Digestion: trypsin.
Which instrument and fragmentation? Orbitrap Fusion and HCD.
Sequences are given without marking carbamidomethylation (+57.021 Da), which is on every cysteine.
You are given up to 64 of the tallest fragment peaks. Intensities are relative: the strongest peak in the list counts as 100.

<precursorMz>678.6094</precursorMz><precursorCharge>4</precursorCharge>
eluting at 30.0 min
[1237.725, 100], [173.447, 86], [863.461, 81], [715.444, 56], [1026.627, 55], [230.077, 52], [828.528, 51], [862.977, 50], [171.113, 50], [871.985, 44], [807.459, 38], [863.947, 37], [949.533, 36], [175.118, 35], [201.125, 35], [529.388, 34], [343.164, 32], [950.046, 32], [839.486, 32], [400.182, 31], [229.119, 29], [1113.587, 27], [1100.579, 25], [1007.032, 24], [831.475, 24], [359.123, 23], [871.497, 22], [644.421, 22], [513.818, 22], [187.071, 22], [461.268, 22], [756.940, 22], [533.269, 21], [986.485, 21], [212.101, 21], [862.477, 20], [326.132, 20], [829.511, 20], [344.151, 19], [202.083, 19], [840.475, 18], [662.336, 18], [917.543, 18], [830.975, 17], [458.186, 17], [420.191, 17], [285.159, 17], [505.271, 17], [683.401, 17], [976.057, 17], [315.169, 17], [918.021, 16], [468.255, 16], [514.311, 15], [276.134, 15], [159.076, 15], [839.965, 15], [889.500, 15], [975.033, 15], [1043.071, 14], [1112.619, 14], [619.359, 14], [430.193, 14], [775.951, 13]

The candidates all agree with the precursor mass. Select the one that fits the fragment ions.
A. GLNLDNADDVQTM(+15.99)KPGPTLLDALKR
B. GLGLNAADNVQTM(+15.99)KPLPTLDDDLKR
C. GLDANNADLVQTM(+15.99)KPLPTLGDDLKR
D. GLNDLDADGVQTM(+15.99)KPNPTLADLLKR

Which one? D, GLNDLDADGVQTM(+15.99)KPNPTLADLLKR.

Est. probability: 99%
Fragment annotation:
- y1+, 175.118
- y4+, 529.388
- y5+, 644.421
- y6+, 715.444
- y7+, 828.528
- y9+, 1026.627
- y9++, 513.818
- y11+, 1237.725
- y11++, 619.359
- y12++, 683.401
- y13++, 756.940
- y14++, 807.459
- y15++, 871.497
- y17++, 949.533
- y18++, 1007.032
- b2+, 171.113
- b3+, 285.159
- b4+, 400.182
- y15-CH4SO++, 839.486
- y15-H2O++, 862.477
- y15-NH3++, 862.977
- internal LND, 343.164
- internal NDLD, 458.186